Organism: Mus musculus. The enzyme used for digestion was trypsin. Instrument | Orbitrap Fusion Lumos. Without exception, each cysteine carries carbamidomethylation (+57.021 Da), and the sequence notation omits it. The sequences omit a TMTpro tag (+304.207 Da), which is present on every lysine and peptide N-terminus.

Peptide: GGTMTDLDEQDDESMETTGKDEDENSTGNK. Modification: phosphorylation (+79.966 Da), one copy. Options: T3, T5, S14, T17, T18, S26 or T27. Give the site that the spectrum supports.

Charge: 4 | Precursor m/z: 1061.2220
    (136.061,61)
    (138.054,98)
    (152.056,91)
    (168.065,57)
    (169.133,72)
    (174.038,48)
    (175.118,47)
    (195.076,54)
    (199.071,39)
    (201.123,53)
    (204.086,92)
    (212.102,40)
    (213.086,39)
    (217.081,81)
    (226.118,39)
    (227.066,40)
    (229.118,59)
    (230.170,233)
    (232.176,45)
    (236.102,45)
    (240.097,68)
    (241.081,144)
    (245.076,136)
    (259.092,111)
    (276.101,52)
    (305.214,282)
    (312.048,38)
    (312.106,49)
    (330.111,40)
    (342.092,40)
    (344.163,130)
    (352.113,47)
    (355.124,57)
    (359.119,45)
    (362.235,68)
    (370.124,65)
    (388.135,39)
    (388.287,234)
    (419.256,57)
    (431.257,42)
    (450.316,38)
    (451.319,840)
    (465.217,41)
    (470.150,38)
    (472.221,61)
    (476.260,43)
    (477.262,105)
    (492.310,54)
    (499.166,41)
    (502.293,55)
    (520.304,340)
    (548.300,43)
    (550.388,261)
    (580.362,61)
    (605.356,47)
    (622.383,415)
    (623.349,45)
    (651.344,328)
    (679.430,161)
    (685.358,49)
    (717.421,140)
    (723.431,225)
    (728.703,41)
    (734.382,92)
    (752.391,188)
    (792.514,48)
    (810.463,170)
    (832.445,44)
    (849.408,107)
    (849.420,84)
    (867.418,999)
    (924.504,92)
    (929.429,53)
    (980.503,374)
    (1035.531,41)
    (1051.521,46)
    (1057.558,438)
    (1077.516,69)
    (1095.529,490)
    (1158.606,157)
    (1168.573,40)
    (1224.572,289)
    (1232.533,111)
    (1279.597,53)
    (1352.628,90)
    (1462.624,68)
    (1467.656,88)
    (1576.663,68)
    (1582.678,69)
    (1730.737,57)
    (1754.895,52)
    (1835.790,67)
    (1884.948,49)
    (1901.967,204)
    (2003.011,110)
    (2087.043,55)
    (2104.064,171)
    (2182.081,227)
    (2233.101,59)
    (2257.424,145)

Answer: S14 (GGTMTDLDEQDDES(+79.97)METTGKDEDENSTGNK). y14 at 2104.064 and y15 at 2233.101 can be matched with the modification on S14, but not with it on T17. Putting the modification on S14 matches y13 at 2003.011, y14 at 2104.064 and y15 at 2233.101; putting it on T18 does not. When tested against b6 at 867.418, b7 at 980.503 and b8 at 1095.529, the placement at S14 holds and the placement at T5 does not.

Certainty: 95%
Matched peaks: y1 +K = 451.319 | y3 +GN = 622.383 | y4 +T = 723.431 | y5 +S = 810.463 | y6 +N = 924.504 | y8 +DE = 1168.573 | y12 = 1901.967 | y13 +T = 2003.011 | y14 +T = 2104.064 | y15 +E = 2233.101 | b1 +G = 362.235 | b2 +G = 419.256 | b3 +T = 520.304 | b4 +M = 651.344 | b5 +T = 752.391 | b6 +D = 867.418 | b7 +L = 980.503 | b8 +D = 1095.529 | b9 +E = 1224.572 | b10 +Q = 1352.628 | b11 +D = 1467.656 | b12 +D = 1582.678 | y3-NH3 = 605.356 | y7-H2O = 1035.531 | y9-H2O = 1279.597 | y12-NH3 = 1884.948 | y14-NH3 = 2087.043 | b3-H2O = 502.293 | b5-H2O = 734.382 | b6-H2O = 849.408 | b8-H2O = 1077.516 | a3 = 492.310 | a4 = 623.349 | int TD-H2O = 199.071 | int DL-CO = 201.123 | int TD = 217.081 | int DE-H2O = 227.066 | int DL = 229.118 | int DE = 245.076 | int QDD = 359.119 | intact tag = 305.214